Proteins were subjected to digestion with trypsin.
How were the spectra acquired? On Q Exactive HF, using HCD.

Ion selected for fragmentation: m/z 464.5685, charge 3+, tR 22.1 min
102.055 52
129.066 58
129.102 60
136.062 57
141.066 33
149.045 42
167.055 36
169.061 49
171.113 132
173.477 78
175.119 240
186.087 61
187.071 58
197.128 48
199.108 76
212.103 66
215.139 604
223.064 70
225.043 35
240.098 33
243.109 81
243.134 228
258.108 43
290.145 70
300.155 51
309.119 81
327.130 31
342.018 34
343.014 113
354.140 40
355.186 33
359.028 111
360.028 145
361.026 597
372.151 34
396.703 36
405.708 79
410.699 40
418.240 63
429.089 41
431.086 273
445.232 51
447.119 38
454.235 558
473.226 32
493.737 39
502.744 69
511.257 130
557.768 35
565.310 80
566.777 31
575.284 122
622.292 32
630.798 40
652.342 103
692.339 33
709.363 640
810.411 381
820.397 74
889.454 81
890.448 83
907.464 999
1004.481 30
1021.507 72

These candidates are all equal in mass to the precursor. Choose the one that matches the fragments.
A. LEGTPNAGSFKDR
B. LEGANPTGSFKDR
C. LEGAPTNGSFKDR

LEGANPTGSFKDR, option B.

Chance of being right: 99%
Peaks accounted for: imm E at 102.06, internal-GA at 129.07, internal-EG-H2O at 169.06, internal-PT-CO at 171.11, y1 at 175.12, internal-AN at 186.09, internal-EG at 187.07, internal-PT at 199.11, internal-NP at 212.10, a2 at 215.14, internal-EGA-H2O at 240.10, internal-GAN at 243.11, b2 at 243.13, internal-EGA at 258.11, y2 at 290.15, b3 at 300.16, y6++ at 355.19, internal-EGAN at 372.15, y7-H2O++ at 396.70, y7++ at 405.71, y3 at 418.24, y8-H2O++ at 445.23, y8++ at 454.24, y9-NH3++ at 502.74, y9++ at 511.26, y4 at 565.31, y11-NH3++ at 566.78, y11++ at 575.28, y12-H2O++ at 630.80, y5 at 652.34, y6-NH3 at 692.34, y6 at 709.36, y7 at 810.41, y8-H2O at 889.45, y8 at 907.46, y9-NH3 at 1004.48, y9 at 1021.51